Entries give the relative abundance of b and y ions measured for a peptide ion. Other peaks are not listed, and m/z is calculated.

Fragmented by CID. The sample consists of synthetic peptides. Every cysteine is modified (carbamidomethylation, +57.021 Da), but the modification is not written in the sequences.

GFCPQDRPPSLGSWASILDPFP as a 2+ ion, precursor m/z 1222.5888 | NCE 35
360.192 30 y3
365.128 2 b3
462.181 1 b4
475.219 26 y4
588.303 13 y5
590.239 3 b5
628.298 2 b11(2+)
656.809 1 b12(2+)
700.325 1 b13(2+)
701.387 8 y6
705.266 13 b6
788.419 15 y7
828.883 10 b15(2+)
859.456 10 y8
861.367 100 b7
927.973 2 y17(2+)
958.420 6 b8
985.483 22 b18(2+)
992.002 2 y18(2+)
1045.535 13 y9
1091.523 19 b20(2+)
1132.567 5 y10
1142.505 21 b10
1165.057 4 b21(2+)
1189.589 13 y11
1194.078 2 y21(2+)
1255.589 39 b11
1302.673 6 y12
1312.610 11 b12
1389.705 1 y13
1399.642 18 b13
1486.758 6 y14
1583.810 60 y15
1585.722 35 b14
1656.759 62 b15
1739.911 54 y16
1743.791 21 b16
1854.938 10 y17
1856.875 71 b17
1969.959 87 b18
1982.997 1 y18

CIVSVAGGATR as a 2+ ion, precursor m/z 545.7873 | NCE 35
175.119 2 y1
231.127 1 y5(2+)
274.122 41 b2
276.167 7 y2
316.180 3 y7(2+)
347.204 5 y3
373.190 38 b3
404.225 15 y4
409.230 1 y9(2+)
460.222 13 b4
461.247 60 y5
532.284 88 y6
559.291 8 b5
630.328 21 b6
631.352 27 y7
687.349 4 b7
718.384 79 y8
744.371 3 b8
815.408 3 b9
817.453 100 y9
916.456 3 b10
930.537 1 y10

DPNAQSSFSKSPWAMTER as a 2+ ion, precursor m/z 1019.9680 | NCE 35
304.162 1 y2
327.130 1 b3
398.167 1 b4
405.209 1 y3
526.226 1 b5
531.746 1 b10(2+)
536.250 1 y4
553.277 1 y9(2+)
607.287 1 y5
613.258 1 b6
670.327 1 y11(2+)
700.290 1 b7
713.843 1 y12(2+)
752.347 1 b14(2+)
757.359 1 y13(2+)
793.366 1 y6
821.388 1 y14(2+)
847.358 3 b8
856.907 5 y15(2+)
868.391 1 b16(2+)
890.419 11 y7
913.928 6 y16(2+)
932.912 1 b17(2+)
934.390 4 b9
962.455 100 y17(2+)
977.451 16 y8
1062.485 2 b10
1105.546 3 y9
1149.517 3 b11
1192.578 6 y10
1246.570 1 b12
1339.646 3 y11
1426.678 4 y12
1432.649 1 b13
1503.686 1 b14
1513.710 4 y13
1634.727 1 b15
1641.769 2 y14
1712.806 1 y15
1864.817 1 b17
1923.902 1 y17

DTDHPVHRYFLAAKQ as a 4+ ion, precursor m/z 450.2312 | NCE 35
138.089 1 y2(2+)
147.076 3 y1
209.126 1 y4(2+)
217.082 5 b2
235.088 1 b4(2+)
265.668 1 y5(2+)
268.121 1 b7(3+)
275.171 1 y2
283.614 1 b5(2+)
320.155 1 b8(3+)
332.109 1 b3
333.148 1 b6(2+)
339.203 1 y6(2+)
346.208 4 y3
378.545 2 y9(3+)
401.678 2 b7(2+)
411.568 1 y10(3+)
417.246 17 y4
420.734 1 y7(2+)
443.919 8 y11(3+)
461.226 3 b11(3+)
469.168 2 b4
484.905 3 b12(3+)
489.605 24 y12(3+)
498.785 2 y8(2+)
508.585 2 b13(3+)
527.948 100 y13(3+)
530.330 3 y5
551.283 4 b14(3+)
561.630 15 y14(3+)
566.221 1 b5
567.314 11 y9(2+)
616.849 1 y10(2+)
634.794 3 b10(2+)
665.289 9 b6
665.375 9 y11(2+)
677.398 1 y6
691.336 3 b11(2+)
726.855 2 b12(2+)
762.373 6 b13(2+)
791.418 1 y13(2+)
802.348 1 b7
840.461 1 y7
958.449 1 b8

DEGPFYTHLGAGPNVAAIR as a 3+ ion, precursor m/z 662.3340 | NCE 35
245.077 10 b2
265.176 1 y5(2+)
288.203 1 y2
302.098 4 b3
322.198 1 y6(2+)
359.240 4 y3
370.724 10 y7(2+)
399.151 12 b4
399.235 12 y8(2+)
430.277 13 y4
434.754 3 y9(2+)
463.264 2 y10(2+)
474.198 1 b8(2+)
519.806 5 y11(2+)
529.346 4 y5
530.740 2 b9(2+)
546.219 3 b5
559.251 3 b10(2+)
588.336 6 y12(2+)
594.770 8 b11(2+)
623.280 12 b12(2+)
638.860 27 y13(2+)
643.389 4 y6
671.807 1 b13(2+)
709.283 4 b6
720.391 21 y14(2+)
728.828 4 b14(2+)
740.441 11 y7
778.362 9 b15(2+)
793.926 8 y15(2+)
797.463 8 y8
810.330 1 b7
813.881 3 b16(2+)
842.452 35 y16(2+)
849.400 2 b17(2+)
868.500 3 y9
870.963 100 y17(2+)
905.942 2 b18(2+)
925.521 3 y10
935.484 1 y18(2+)
947.389 2 b8
1038.605 1 y11
1060.473 1 b9
1117.495 1 b10
1175.664 1 y12
1188.532 3 b11
1245.553 3 b12
1276.712 1 y13
1456.649 1 b14

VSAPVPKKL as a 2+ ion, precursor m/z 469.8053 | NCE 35
187.108 6 b2
243.176 2 y4(2+)
258.145 3 b3
260.197 9 y2
292.710 2 y5(2+)
340.211 3 b7(2+)
341.237 43 y6(2+)
355.198 8 b4
376.755 95 y7(2+)
388.292 5 y3
404.258 24 b8(2+)
420.271 37 y8(2+)
454.266 13 b5
485.345 42 y4
551.319 5 b6
584.413 5 y5
679.414 5 b7
681.466 100 y6
752.503 20 y7
807.509 8 b8
839.535 9 y8

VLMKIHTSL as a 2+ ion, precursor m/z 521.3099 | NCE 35
213.160 35 b2
219.134 11 y2
229.124 1 y4(2+)
236.651 1 b4(2+)
285.666 1 y5(2+)
293.193 1 b5(2+)
320.182 11 y3
344.200 5 b3
349.713 4 y6(2+)
361.723 4 b6(2+)
412.247 29 b7(2+)
415.234 32 y7(2+)
455.763 70 b8(2+)
457.241 16 y4
471.776 48 y8(2+)
570.325 12 y5
585.379 9 b5
698.420 36 y6
722.438 37 b6
823.486 19 b7
829.460 100 y7
910.518 6 b8
942.544 6 y8

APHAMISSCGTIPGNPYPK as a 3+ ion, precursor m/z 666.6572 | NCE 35
204.118 1 y3(2+)
244.166 1 y2
306.156 1 b3
311.163 1 b6(2+)
338.177 1 y6(2+)
377.193 1 b4
386.703 23 y7(2+)
398.195 1 b8(2+)
407.229 1 y3
443.245 3 y8(2+)
478.210 1 b9(2+)
504.282 3 y4
506.721 1 b10(2+)
508.234 2 b5
522.280 1 y10(2+)
557.244 7 b11(2+)
602.295 3 y11(2+)
613.786 53 b12(2+)
618.325 3 y5
621.318 3 b6
645.811 3 y12(2+)
675.346 3 y6
689.327 1 y13(2+)
708.350 1 b7
745.869 1 y14(2+)
747.845 3 b15(2+)
772.399 100 y7
795.382 1 b8
796.371 1 b16(2+)
811.389 1 y15(2+)
877.903 6 b17(2+)
885.483 5 y8
915.437 1 y17(2+)
926.429 2 b18(2+)
955.412 1 b9
986.531 1 y9
1012.434 1 b10
1043.552 1 y10
1113.482 3 b11
1203.583 1 y11
1226.566 6 b12
1494.683 1 b15

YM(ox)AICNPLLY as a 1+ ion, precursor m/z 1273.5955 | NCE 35
382.143 1 b3
408.249 1 y3
495.227 3 b4
505.302 4 y4
619.345 4 y5
655.258 2 b5
769.301 16 b6
779.376 6 y6
866.354 4 b7
892.460 2 y7
963.497 6 y8
979.438 34 b8
1092.522 100 b9
1110.532 1 y9

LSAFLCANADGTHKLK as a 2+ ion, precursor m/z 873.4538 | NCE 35
260.197 3 y2
272.160 2 b3
388.292 12 y3
419.229 14 b4
435.246 3 y8(2+)
492.267 6 y9(2+)
525.351 9 y4
527.786 3 y10(2+)
532.313 14 b5
607.801 10 y11(2+)
626.398 5 y5
664.343 24 y12(2+)
679.812 3 b13(2+)
683.420 100 y6
692.344 10 b6
737.877 32 y13(2+)
743.859 24 b14(2+)
763.381 8 b7
773.396 35 y14(2+)
798.447 38 y7
800.401 81 b15(2+)
816.912 21 y15(2+)
948.461 11 b9
983.527 43 y9
1054.564 53 y10
1063.488 44 b10
1120.509 2 b11
1214.595 92 y11
1221.557 3 b12
1327.679 25 y12
1358.616 16 b13
1474.747 6 y13
1486.711 17 b14
1545.784 2 y14
1599.795 7 b15
1632.816 1 y15